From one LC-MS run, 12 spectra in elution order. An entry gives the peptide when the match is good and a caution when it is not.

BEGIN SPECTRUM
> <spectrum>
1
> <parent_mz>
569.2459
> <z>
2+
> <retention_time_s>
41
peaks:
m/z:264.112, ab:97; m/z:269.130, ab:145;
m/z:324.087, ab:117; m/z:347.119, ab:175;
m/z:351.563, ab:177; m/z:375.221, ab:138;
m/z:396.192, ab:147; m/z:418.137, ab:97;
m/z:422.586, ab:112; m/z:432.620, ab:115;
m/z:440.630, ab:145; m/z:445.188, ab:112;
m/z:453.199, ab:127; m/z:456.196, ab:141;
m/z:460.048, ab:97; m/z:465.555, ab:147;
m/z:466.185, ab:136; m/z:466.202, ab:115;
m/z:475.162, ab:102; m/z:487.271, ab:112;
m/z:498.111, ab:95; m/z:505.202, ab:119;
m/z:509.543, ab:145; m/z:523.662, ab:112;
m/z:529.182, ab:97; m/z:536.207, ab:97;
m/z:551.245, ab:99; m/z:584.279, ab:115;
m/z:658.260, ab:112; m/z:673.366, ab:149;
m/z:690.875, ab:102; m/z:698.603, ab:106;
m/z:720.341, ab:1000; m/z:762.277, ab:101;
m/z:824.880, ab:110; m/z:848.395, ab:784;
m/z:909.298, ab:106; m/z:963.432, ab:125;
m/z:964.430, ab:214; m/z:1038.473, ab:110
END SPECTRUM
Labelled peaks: 375.221 is y3+, 720.341 is y6+, 396.192 is y7++, 848.395 is y8+, 963.432 is y9+, 347.119 is b4+, 475.162 is SEEE internal
Plausible peptides: {"SSDGASEEEVK": 0.99}
Formula: C44H72N12O23
Theoretical neutral mass: 1136.4833 Da
Explained intensity: 38%
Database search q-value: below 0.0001
Order taken from the database: S6-E8, E9-K11

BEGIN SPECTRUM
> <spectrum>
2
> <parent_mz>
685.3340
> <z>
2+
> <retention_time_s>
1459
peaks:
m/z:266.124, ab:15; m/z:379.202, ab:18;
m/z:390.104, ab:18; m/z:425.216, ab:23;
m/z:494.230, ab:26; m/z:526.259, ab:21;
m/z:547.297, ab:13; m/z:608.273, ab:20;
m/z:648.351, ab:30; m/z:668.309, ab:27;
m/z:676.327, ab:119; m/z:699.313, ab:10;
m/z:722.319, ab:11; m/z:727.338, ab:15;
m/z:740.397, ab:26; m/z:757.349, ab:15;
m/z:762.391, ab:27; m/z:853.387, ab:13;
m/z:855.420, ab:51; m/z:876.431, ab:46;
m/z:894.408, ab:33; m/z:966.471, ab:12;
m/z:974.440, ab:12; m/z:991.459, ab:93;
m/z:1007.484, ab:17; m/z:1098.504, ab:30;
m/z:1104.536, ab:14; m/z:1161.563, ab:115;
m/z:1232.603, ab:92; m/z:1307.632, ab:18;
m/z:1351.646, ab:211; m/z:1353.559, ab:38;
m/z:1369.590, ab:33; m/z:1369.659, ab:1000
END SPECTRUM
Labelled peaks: 547.297 is y5+, 648.351 is y6+, 762.391 is y7+, 876.431 is y8+, 991.459 is y9+, 1104.536 is y10+, 1161.563 is y11+, 1232.603 is y12+, 266.124 is b3+, 379.202 is b4+, 494.230 is b5+, 608.273 is b6+, 722.319 is b7+, 894.408 is b9+, 1007.484 is b10+, 974.440 is y9-NH3+, 676.327 is precursor-H2O++, 1369.659 is precursor+
Plausible peptides: {"HAGLDNNTALMGR": 0.99}
Formula: C55H92N20O19S
Theoretical neutral mass: 1368.6568 Da
Explained intensity: 75%
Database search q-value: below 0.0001
Order taken from the database: M11-R13

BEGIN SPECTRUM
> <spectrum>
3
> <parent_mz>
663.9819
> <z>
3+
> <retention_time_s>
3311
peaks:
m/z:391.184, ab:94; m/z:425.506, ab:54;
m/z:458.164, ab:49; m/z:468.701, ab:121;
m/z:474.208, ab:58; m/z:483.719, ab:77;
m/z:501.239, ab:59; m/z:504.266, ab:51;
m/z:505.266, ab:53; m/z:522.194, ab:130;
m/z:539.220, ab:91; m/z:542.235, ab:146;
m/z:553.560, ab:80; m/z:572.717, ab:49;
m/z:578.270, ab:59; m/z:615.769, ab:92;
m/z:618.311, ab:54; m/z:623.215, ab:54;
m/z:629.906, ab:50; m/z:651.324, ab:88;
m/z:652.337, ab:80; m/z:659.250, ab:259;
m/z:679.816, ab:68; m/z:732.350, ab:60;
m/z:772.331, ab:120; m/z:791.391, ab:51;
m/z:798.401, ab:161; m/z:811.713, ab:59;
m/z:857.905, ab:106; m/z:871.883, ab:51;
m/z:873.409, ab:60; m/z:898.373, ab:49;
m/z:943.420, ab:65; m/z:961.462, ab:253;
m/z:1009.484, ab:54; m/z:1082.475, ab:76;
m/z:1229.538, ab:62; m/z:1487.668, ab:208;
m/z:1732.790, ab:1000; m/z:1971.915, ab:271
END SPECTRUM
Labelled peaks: 391.184 is y3+, 504.266 is y4+, 651.324 is y5+, 798.401 is y6+, 961.462 is y7+, 732.350 is y11++, 1732.790 is y14+, 578.270 is y14+++, 857.905 is y14-H2O++, 898.373 is b8-H2O+, 522.194 is PGDHD internal, 659.250 is PGDHDH internal
Plausible peptides: {"EKPGDHDHIYFFLEDK": 0.90}
Formula: C92H128N22O28
Theoretical neutral mass: 1988.9268 Da
Explained intensity: 50%
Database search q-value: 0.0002
Order taken from the database: E1-K2, P3-D5, H6-I9, E14-K16

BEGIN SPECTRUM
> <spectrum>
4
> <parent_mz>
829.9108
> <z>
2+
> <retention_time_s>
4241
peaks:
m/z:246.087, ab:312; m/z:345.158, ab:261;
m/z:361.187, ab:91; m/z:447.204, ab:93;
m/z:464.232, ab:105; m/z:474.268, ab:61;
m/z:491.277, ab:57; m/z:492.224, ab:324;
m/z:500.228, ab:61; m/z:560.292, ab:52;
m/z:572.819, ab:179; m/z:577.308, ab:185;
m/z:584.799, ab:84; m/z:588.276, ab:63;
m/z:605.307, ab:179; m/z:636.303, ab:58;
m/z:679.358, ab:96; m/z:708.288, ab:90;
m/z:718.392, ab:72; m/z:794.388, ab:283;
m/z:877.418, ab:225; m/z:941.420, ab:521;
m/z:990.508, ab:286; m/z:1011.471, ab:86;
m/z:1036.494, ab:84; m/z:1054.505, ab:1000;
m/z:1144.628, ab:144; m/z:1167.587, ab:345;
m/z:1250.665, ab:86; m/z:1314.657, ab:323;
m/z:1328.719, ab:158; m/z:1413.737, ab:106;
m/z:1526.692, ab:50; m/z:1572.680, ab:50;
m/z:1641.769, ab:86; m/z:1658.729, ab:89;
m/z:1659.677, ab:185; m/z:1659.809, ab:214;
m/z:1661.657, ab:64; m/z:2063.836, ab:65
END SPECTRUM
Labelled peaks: 491.277 is y5+, 679.358 is y7+, 794.388 is y8+, 941.420 is y9+, 1054.505 is y10+, 1167.587 is y11+, 1314.657 is y12+, 1413.737 is y13+, 246.087 is b2+, 345.158 is b3+, 492.224 is b4+, 605.307 is b5+, 718.392 is b6+, 877.418 is y9-CH4SO+, 990.508 is y10-CH4SO+, 1036.494 is y10-H2O+, 1250.665 is y12-CH4SO+, 588.276 is b5-NH3+, 464.232 is a4+, 361.187 is NVF internal, 474.268 is NVFI internal
Plausible peptides: {"MNVFILM[+15.9949]DTSGSISK": 0.99}
Formula: C71H119N17O24S2
Theoretical neutral mass: 1657.8055 Da
Explained intensity: 71%
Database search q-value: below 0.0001
Order taken from the database: M1-N2, T9-S10, G11-K15

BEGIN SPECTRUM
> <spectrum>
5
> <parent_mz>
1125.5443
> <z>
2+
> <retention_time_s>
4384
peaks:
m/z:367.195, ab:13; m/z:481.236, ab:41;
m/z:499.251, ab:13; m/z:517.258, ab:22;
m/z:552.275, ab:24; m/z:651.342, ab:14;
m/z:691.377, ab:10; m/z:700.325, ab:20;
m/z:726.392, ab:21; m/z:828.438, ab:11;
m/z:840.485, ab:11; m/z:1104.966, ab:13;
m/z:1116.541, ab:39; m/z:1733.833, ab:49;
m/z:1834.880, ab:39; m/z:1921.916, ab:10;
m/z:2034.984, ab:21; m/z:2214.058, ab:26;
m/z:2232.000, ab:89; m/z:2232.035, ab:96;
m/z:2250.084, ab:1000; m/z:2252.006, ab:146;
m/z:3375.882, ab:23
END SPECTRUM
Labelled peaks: 552.275 is y4+, 651.342 is y5+, 1733.833 is y15+, 1834.880 is y16+, 1921.916 is y17+, 2034.984 is y18+, 517.258 is b6+, 828.438 is b9+, 499.251 is b6-H2O+, 1116.541 is precursor-H2O++, 2250.084 is precursor+
Plausible peptides: {"GGTISTPLTGDENDQLVDYVR": 0.90}
Formula: C95H152N26O37
Theoretical neutral mass: 2249.0812 Da
Explained intensity: 71%
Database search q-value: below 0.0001
Order taken from the database: G1-T3, P7-T9, G10-L16, D18-R21

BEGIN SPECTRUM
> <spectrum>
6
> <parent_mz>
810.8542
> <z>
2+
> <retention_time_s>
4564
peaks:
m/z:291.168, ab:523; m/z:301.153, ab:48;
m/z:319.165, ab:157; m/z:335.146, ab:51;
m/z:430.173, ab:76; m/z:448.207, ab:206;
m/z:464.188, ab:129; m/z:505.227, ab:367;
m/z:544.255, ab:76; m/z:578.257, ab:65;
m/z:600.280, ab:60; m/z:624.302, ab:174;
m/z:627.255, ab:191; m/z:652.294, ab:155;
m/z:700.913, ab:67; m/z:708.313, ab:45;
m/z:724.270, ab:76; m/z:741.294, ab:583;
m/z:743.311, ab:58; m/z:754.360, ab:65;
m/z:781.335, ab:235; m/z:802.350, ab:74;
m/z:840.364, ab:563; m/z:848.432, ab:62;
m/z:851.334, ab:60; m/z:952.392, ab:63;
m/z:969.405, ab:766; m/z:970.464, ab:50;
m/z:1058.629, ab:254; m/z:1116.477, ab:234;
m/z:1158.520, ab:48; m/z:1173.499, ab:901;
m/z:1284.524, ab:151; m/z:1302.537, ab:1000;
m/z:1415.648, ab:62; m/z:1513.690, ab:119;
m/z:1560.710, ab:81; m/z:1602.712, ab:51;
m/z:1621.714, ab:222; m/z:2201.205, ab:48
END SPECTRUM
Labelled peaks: 1302.537 is y12+, 1415.648 is y13+, 708.313 is y13++, 319.165 is b2+, 448.207 is b3+, 505.227 is b4+, 1116.477 is b9+, 1173.499 is b10+, 578.257 is y11-H2O++, 1284.524 is y12-H2O+, 301.153 is b2-H2O+, 291.168 is a2+, 802.350 is precursor-NH3++
Plausible peptides: {"[+42.0106]-YIEGDSVFYGDSAR": 0.85}
Formula: C72H101N17O26
Theoretical neutral mass: 1619.7104 Da
Explained intensity: 47%
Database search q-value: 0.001
Order taken from the database: D5-Y9, D11-R14

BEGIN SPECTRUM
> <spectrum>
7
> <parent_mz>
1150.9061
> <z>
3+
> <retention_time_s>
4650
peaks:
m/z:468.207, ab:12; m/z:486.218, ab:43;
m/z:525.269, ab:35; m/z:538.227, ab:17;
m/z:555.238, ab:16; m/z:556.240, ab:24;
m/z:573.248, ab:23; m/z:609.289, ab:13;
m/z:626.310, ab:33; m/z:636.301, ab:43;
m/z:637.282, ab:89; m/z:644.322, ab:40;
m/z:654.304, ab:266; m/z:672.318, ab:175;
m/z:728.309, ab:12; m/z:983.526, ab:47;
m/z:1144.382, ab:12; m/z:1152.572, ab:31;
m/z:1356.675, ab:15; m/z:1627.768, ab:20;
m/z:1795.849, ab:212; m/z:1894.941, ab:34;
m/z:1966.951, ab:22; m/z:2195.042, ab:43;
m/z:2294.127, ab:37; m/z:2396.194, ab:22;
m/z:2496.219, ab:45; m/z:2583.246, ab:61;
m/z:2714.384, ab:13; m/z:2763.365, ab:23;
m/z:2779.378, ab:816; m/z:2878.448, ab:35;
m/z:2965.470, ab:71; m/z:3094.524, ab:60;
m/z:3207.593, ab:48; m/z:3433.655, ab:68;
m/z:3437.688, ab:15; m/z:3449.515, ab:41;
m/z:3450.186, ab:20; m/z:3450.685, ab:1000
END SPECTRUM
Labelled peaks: 728.309 is y6+, 1627.768 is y15+, 1795.849 is y17+, 2195.042 is y21+, 2294.127 is y22+, 2496.219 is y24+, 2583.246 is y25+, 2779.378 is y27+, 2878.448 is y28+, 2965.470 is y29+, 3094.524 is y30+, 3207.593 is y31+, 486.218 is b4+, 573.248 is b5+, 672.318 is b6+, 468.207 is b4-H2O+, 555.238 is b5-H2O+, 654.304 is b6-H2O+, 2763.365 is b28-NH3+, 644.322 is a6+, 3450.685 is precursor+
Plausible peptides: {"ENLESVPVSTTVTQAVPAPTNLNFGGVGPDHM[+15.9949]R": 0.90}
Formula: C148H236N42O51S
Theoretical neutral mass: 3449.6885 Da
Explained intensity: 84%
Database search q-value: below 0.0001
Order taken from the database: E1-N2, P7-V8, T13-V16, P17-A18, P19-V27, G28-R33

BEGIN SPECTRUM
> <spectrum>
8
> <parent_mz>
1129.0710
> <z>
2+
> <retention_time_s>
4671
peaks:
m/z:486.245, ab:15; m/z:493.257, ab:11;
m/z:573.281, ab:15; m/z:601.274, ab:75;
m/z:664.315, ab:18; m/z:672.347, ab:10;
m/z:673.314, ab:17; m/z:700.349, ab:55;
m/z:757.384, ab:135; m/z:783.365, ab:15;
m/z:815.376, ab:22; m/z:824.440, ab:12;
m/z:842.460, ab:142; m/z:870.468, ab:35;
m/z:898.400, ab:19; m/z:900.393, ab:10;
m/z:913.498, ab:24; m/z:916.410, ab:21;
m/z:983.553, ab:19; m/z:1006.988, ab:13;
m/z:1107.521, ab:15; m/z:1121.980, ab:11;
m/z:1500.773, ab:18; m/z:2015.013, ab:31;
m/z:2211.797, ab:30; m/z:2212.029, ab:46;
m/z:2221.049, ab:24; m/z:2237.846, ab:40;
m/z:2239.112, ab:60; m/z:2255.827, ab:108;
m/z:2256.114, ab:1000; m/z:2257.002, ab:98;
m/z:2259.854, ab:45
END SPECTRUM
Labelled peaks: 757.384 is y7+, 870.468 is y8+, 983.553 is y9+, 601.274 is b6+, 700.349 is b7+, 815.376 is b8+, 916.410 is b9+, 1500.773 is b15+, 898.400 is b9-H2O+, 573.281 is a6+, 672.347 is a7+
Plausible peptides: {"AGC[+57.0215]QAIVDTGTSLIIGPAEEVR": 0.90}
Formula: C95H161N27O34S
Theoretical neutral mass: 2256.1420 Da
Explained intensity: 19%
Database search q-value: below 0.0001
Order taken from the database: A1-I6, G10-L13, G16-R22

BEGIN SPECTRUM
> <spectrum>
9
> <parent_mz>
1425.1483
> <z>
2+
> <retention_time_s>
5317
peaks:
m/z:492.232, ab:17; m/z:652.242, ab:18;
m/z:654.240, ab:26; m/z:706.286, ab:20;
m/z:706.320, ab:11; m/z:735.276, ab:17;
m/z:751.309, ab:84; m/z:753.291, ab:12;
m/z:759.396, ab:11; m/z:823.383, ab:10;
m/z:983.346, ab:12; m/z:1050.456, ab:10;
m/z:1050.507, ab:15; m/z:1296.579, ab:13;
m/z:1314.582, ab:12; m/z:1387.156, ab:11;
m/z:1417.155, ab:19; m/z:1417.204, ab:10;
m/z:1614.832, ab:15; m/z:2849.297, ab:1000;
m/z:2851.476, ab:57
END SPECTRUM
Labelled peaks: 492.232 is y4+, 652.242 is b5+, 751.309 is b6+, 1050.456 is b9+, 1296.579 is b11+, 2849.297 is precursor+
Plausible peptides: {"C[+57.0215]DYVNVPTTVFTPLEYGAC[+57.0215]GLSEEK": 0.60}

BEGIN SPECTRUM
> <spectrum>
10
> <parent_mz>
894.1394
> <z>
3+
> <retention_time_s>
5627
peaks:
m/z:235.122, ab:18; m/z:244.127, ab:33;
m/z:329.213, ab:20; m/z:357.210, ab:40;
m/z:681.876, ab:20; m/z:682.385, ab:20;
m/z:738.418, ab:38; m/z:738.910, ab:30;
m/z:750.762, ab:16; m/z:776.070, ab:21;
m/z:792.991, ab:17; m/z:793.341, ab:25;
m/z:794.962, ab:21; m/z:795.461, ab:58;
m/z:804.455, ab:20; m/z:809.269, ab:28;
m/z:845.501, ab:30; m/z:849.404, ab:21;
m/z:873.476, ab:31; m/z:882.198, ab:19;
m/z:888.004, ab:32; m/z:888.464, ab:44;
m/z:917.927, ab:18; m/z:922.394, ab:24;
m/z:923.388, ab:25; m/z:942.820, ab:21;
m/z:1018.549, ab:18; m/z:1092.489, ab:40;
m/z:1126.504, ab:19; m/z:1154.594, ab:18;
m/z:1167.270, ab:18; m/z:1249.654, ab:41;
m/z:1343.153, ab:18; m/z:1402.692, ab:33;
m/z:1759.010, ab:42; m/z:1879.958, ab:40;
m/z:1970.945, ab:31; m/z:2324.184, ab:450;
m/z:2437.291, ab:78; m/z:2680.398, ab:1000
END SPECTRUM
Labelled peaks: 793.341 is y7+, 922.394 is y8+, 1092.489 is y10+, 1879.958 is y17+, 2324.184 is y21+, 2437.291 is y22+, 244.127 is b2+, 357.210 is b3+, 1249.654 is b11+, 681.876 is b12++, 738.418 is b13++, 794.962 is b14++, 1759.010 is b16+, 329.213 is a3+, 888.464 is precursor-NH3+++, 2680.398 is precursor+
Plausible peptides: {"DKLPTFVDVPHLLLVAEM[+15.9949]EGVEGR": 0.90}
Formula: C120H194N30O37S
Theoretical neutral mass: 2679.3942 Da
Explained intensity: 77%
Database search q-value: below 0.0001
Order taken from the database: D1-K2, P4-V7, D8-H11, V15-A16, M18-R24

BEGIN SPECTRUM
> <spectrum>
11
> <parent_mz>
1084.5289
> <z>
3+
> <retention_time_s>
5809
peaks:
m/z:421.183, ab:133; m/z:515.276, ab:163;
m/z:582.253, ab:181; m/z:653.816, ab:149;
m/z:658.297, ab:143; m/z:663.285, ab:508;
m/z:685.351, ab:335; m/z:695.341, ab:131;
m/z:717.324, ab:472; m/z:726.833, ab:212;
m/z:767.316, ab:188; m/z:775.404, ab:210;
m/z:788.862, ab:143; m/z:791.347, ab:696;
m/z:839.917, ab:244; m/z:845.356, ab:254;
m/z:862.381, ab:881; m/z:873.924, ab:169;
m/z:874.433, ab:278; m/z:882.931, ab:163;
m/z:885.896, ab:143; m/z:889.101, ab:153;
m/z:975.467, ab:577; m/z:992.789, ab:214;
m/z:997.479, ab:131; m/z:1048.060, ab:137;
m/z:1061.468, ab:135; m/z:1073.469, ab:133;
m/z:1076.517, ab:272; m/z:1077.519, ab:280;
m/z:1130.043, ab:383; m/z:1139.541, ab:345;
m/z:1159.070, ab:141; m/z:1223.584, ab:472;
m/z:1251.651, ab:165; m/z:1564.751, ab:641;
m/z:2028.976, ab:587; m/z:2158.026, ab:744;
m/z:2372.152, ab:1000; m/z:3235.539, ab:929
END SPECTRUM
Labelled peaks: 421.183 is y3+, 663.285 is y5+, 791.347 is y6+, 862.381 is y7+, 975.467 is y8+, 1076.517 is y9+, 1223.584 is y10+, 685.351 is b7+, 1564.751 is b15+, 2028.976 is b19+, 845.356 is y7-NH3+, 653.816 is y11-H2O++, 2158.026 is b20-H2O+, 2372.152 is b22-H2O+, 1077.519 is y9+ iso1
Plausible peptides: {"AAVSDQLDNTYTTALLSYTFTLAQNQDMR": 0.90}
Formula: C140H219N37O50S
Theoretical neutral mass: 3250.5452 Da
Explained intensity: 57%
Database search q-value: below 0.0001
Order taken from the database: A1-L7, D8-L15, L16-T19, N25-Q26, D27-R29

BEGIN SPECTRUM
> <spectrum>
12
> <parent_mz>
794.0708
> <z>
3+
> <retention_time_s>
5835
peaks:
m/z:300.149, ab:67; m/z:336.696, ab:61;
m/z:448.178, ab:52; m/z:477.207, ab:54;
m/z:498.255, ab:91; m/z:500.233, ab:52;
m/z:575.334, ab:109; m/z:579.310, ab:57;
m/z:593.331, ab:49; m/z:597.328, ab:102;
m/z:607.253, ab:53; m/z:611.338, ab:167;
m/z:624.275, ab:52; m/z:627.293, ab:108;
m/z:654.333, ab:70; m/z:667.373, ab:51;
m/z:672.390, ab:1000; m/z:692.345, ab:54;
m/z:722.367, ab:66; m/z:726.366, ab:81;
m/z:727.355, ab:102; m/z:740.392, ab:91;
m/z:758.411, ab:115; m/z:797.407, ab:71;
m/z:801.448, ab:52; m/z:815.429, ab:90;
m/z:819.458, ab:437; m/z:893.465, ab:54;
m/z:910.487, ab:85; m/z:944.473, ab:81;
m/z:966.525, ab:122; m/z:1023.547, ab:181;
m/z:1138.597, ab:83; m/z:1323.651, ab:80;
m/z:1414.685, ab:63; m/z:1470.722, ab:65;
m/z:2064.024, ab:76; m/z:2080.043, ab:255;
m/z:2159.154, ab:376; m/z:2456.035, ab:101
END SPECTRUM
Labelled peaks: 575.334 is y5+, 672.390 is y6+, 336.696 is y6++, 819.458 is y7+, 966.525 is y8+, 1023.547 is y9+, 1323.651 is y12+, 1470.722 is y13+, 498.255 is b5+, 597.328 is b6+, 726.366 is b7+, 797.407 is b8+, 910.487 is b9+, 1414.685 is b14+, 801.448 is y7-H2O+, 727.355 is y13-NH3++, 2064.024 is y19-NH3+, 579.310 is b6-H2O+, 448.178 is FGEN internal, 611.338 is PTVEAL internal
Plausible peptides: {"GLEPTVEALFGENGFFPDTVLK": 0.99}
Formula: C111H166N24O34
Theoretical neutral mass: 2379.1998 Da
Explained intensity: 61%
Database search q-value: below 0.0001
Order taken from the database: G1-T5, G11-N13, D18-K22

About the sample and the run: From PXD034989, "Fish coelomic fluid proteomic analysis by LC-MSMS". The proteins had been digested by trypsin. The spectra were recorded on timsTOF Pro.